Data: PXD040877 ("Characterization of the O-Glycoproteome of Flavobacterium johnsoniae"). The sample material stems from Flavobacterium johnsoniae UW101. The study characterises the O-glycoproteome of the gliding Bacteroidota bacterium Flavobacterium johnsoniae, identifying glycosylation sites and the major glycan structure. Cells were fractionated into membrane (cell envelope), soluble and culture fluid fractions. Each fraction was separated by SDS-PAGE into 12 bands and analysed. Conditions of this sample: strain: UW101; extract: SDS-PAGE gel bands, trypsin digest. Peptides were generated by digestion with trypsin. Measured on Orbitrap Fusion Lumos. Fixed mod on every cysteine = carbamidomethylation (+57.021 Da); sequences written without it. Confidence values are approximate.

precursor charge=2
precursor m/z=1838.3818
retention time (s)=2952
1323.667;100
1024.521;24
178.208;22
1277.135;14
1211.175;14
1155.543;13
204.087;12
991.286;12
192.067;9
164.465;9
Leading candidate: LNGWENGDVTYYPNNLANFAVPTTPTIYNFNR
Posterior probability: 60%
Neutral mass: 3674.749 Da
What each peak is: y8 1024.521, y11 1323.667